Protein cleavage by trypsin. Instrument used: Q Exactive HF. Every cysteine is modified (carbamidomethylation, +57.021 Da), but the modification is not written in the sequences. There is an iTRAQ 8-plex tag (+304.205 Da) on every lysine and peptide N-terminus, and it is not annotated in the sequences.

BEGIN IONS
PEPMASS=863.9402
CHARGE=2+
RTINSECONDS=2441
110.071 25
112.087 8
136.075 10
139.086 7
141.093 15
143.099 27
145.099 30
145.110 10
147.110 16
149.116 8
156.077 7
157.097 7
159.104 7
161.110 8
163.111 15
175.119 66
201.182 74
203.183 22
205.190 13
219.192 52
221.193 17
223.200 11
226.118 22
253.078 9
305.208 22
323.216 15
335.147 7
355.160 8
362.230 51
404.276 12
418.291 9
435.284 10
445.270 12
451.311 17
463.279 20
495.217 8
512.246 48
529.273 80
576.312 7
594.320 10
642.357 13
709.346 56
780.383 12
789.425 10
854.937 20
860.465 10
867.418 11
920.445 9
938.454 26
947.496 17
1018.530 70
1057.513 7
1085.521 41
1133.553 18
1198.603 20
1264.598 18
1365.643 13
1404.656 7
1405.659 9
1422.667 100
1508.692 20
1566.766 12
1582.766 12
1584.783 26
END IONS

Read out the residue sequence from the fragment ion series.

The precursor appears at m/z 863.9402 with charge 2+; its neutral mass is 1725.866 Da.

Starting from water plus a proton (19.018), the y series reads from the C-terminus:
y1 175.119: +156.101 = R
y? 529.273: +354.154 = an open gap
y? 642.357: +113.084 = L/I
y? 789.425: +147.068 = F
y? 860.465: +71.040 = A
y? 947.496: +87.031 = S
y? 1018.530: +71.034 = A
y? 1133.553: +115.023 = D
y? 1264.598: +131.045 = M
y? 1365.643: +101.045 = T
The gap from the last y ion to the whole peptide (MH+) is 361.23, which corresponds to G with the terminal +304.21

b fragments, read from the N-terminus, starting with one proton (1.007):
b1 362.230: +361.223 = G with the terminal +304.21
b2 463.279: +101.049 = T
b3 594.320: +131.041 = M
b4 709.346: +115.026 = D
b5 780.383: +71.037 = A
b6 867.418: +87.035 = S
b7 938.454: +71.036 = A
b8 1085.521: +147.067 = F
b9 1198.603: +113.082 = L/I

Together the steps give GTMDASAFL(354.154 Da)R, with each open stretch written as its mass. Any L could be I.

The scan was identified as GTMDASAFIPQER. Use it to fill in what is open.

PQE weighs 354.154, for the gap of 354.154.
Peptide mass: 1725.866 Da (calculated).

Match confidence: confident, 99%
What each peak is: immonium R-NH3 = 112.087, y1 = 175.119, int. PQ = 226.118, int. PQE = 355.160, b1 = 362.230, a2 = 435.284, b2-H2O = 445.270, b2 = 463.279, y4-NH3 = 512.246, y4 = 529.273, b3-H2O = 576.312, b3 = 594.320, y5 = 642.357, b4 = 709.346, b5 = 780.383, y6 = 789.425, prec-H2O++ = 854.937, y7 = 860.465, b6 = 867.418, b7-H2O = 920.445, b7 = 938.454, y8 = 947.496, y9 = 1018.530, b8 = 1085.521, y10 = 1133.553, b9 = 1198.603, y11 = 1264.598, y12 = 1365.643